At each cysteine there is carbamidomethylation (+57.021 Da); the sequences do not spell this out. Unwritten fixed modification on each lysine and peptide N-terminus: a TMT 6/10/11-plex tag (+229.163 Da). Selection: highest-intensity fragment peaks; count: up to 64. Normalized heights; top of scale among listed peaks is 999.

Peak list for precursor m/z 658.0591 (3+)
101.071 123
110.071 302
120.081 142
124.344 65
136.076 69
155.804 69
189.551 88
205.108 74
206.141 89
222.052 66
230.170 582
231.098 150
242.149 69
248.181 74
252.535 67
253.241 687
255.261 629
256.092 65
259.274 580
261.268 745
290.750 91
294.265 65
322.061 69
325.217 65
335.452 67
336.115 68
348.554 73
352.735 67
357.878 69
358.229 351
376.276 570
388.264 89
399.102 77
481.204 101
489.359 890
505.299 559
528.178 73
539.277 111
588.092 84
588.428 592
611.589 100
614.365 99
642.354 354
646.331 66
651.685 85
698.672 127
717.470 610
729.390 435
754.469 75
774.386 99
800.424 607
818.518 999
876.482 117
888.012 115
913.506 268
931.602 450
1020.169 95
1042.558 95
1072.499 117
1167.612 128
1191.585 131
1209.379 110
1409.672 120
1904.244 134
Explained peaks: {"y1 +K": 376.276, "y2 +L": 489.359, "y3 +V": 588.428, "y4 +E": 717.470, "y5 +T": 818.518, "y6 +L": 931.602, "b1 +Q": 358.229, "b2 +F": 505.299, "b3 +H": 642.354, "b4 +S": 729.390, "b5 +A": 800.424, "b6 +L": 913.506, "a3": 614.365, "internal TE": 231.098, "internal LQ": 242.149, "immonium Q": 101.071, "immonium H": 110.071, "immonium F": 120.081, "whole tag": 230.170}
Interpretation: QFHSALQLTEVLK (firm, 99%)
Mods: only the fixed ones
Calculated mass: 1971.1559 Da
Precursor mass error: -0.2 ppm
Explained intensity: 57%
Bond coverage: 12 of 12
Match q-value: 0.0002
Protein's organism: Mytilus galloprovincialis
Order not shown by the fragments: none

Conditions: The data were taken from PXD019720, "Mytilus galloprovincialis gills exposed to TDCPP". organism=Mytilus galloprovincialis. Sample conditions: run type: fraction series; material: gills; mixed conditions: control, solvent control (acetone) and TDCPP 10 µg/L at 7 and 28 days; extract: high pH reversed-phase peptide fraction; fraction: fraction 7. Digestion: trypsin. Data were collected on LTQ Orbitrap Elite.